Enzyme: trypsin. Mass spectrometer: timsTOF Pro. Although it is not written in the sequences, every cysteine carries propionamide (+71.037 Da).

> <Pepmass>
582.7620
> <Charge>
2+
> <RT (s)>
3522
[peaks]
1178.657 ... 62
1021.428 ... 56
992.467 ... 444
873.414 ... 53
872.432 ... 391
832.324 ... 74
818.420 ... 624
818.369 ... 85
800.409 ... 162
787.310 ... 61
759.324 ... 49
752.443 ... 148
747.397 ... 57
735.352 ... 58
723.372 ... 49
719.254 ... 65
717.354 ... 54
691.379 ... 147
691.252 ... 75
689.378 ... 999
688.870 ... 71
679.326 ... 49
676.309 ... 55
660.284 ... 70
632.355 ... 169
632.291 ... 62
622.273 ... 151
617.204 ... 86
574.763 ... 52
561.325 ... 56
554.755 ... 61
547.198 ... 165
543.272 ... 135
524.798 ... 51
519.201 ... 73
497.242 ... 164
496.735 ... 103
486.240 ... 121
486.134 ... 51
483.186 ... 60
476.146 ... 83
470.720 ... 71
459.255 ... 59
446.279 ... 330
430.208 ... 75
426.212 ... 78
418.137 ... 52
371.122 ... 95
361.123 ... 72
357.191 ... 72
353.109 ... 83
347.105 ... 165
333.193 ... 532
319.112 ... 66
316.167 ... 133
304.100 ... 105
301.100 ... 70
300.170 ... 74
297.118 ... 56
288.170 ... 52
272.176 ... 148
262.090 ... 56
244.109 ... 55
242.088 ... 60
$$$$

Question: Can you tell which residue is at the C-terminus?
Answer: Lysine, K.

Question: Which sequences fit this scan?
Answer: GDCEGWLWK 0.99

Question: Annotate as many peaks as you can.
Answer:
y2 +WK	333.193
y3 +L	446.279
y4 +W	632.355
y5 +G	689.378
y6 +E	818.420
y7 +C	992.467
y7++	496.735
b3 +GDC	347.105
b4 +E	476.146
b6 +GW	719.254
b7 +L	832.324
y2-NH3	316.167
y6-H2O	800.409
a3	319.112
a6	691.252
GW internal	244.109
WL-CO internal	272.176
WL internal	300.170
GWL internal	357.191
GWLW internal	543.272
CEGW internal	547.198

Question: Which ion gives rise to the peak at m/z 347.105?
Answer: m/z 347.105 is labelled b3, which refers to the first 3 residues (GDC), charge 1+.

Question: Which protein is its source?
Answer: Connector enhancer of kinase suppressor of ras 2 (CNKSR2, Q8WXI2), residues 571 to 579.

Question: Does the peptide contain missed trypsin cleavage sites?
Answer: None.